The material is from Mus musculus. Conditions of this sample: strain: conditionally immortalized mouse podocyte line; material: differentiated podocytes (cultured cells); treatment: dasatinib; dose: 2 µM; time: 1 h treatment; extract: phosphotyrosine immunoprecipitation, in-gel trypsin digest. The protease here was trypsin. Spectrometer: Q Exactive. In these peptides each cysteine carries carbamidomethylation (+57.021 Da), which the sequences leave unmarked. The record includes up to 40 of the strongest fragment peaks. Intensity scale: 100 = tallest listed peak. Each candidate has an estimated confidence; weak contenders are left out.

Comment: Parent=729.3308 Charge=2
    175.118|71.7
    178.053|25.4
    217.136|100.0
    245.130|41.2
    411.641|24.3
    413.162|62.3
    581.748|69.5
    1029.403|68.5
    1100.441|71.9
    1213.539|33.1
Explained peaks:
  175.118 y(1)
  217.136 a(2)
  245.130 b(2)
  1029.403 y(9)
  1100.441 y(10)
  1213.539 y(11)
Likeliest peptide: MLLASTSSDDFDR [fairly high]
Mods: none | Molecular formula: C60H96N16O24S | Intensity explained: 68% | Backbone bonds with an ion: 4 of 12 | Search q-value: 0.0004 | Protein match: Pleckstrin homology-like domain family B member 2 (Phldb2, Q8K1N2) | Position in protein: 340-352 | Measured neutral mass: 1456.647 Da | Order not fixed by the main ion series: M1-L2, S5-D12